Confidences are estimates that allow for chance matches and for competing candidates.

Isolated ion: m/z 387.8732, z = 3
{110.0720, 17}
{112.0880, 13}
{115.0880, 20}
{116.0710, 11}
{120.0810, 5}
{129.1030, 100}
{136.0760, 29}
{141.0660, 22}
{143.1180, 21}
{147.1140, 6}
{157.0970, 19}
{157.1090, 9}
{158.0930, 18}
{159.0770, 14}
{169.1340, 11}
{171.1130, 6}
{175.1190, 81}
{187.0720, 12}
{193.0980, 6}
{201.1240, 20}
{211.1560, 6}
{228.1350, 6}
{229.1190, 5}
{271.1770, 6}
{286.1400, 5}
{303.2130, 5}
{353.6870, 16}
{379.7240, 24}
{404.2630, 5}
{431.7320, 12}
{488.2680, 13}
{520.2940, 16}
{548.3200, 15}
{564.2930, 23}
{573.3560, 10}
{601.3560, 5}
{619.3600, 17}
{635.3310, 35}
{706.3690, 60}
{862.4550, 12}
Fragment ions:
* 175.1190 = y1 +R
* 303.2130 = y2 +K
* 404.2630 = y3 +T
* 564.2930 = y4 +C(+57.02)
* 635.3310 = y5 +A
* 706.3690 = y6 +A
* 353.6870 = y6 2+
* 862.4550 = y8 +GV
* 431.7320 = y8 2+
* 488.2680 = y9 2+ +L
* 187.0720 = b2 +AD
* 157.1090 = y1-H2O
* 158.0930 = y1-NH3
* 159.0770 = a2
* 129.1030 = int. GV-CO
* 143.1180 = int. LG-CO
* 157.0970 = int. GV
* 171.1130 = int. LG
* 201.1240 = int. DL-CO
* 228.1350 = int. GVA
* 229.1190 = int. DL
* 286.1400 = int. DLG
* 112.0880 = immonium R-NH3
First choice: ADLGVAAC(+57.02)TKR [very strong, 99%]
Calculated monoisotopic mass: 1160.5972 Da; Mass error: +0.5 ppm; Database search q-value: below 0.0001; Organism: Neurospora crassa

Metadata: The sample comes from Neurospora crassa. Experimental condition: strain: FGSC 2489; genotype: wild type; medium: Vogel's salts, pre-grown on 2% sucrose; treatment: D-xylose; dose: 2 mM; time: 2 minute. Digest: trypsin. Instrument = Q Exactive.